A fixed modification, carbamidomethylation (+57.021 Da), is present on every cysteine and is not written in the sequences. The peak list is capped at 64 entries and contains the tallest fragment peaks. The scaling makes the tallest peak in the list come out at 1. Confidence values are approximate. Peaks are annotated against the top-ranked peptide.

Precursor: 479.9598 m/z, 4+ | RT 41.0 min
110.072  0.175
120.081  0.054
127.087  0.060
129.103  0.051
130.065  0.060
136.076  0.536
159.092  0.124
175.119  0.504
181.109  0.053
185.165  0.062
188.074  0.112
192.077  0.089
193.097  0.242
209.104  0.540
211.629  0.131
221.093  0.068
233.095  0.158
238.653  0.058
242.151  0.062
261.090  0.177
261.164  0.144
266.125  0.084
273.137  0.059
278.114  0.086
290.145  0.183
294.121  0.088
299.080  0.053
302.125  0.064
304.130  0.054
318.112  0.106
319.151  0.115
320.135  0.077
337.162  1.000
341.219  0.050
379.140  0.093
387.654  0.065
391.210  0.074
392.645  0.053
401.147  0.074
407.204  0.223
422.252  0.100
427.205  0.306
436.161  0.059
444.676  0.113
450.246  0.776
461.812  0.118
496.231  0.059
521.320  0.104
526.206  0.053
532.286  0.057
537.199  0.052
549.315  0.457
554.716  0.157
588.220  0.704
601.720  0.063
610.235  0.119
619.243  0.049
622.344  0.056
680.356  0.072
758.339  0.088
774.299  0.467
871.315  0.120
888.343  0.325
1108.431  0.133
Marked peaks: imm(H) at 110.072, imm(Y) at 136.076, imm(W) at 159.092, y1 at 175.119, a2 at 181.109, int GY-CO at 193.097, b2 at 209.104, int GY at 221.093, int ME-CO at 233.095, int QL at 242.151, int ME at 261.090, int HQ at 266.125, y2 at 290.145, y4^2 at 294.121, int MEG at 318.112, b3-H2O at 319.151, b3-NH3 at 320.135, b3 at 337.162, int QLV at 341.219, a4 at 422.252, y3 at 427.205, y6-NH3^2 at 436.161, y6^2 at 444.676, b4 at 450.246, a5 at 521.320, y7^2 at 526.206, b5-NH3 at 532.286, b5 at 549.315, y8^2 at 554.716, y9-H2O^2 at 610.235, y9^2 at 619.243, b6 at 680.356, y6-NH3 at 871.315, y6 at 888.343, y8 at 1108.431
Hits:
  AHQLVMEGYN[+0.9840]WCHDR (99%)
Molecular formula: C82H117N25O25S2
Share of listed intensity explained: 69%
Bond coverage: 12 of 14
Order not shown by the fragments: A1-H2, N10-W11

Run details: This sample is of Homo sapiens origin. enzyme=trypsin. The fragmentation method was HCD.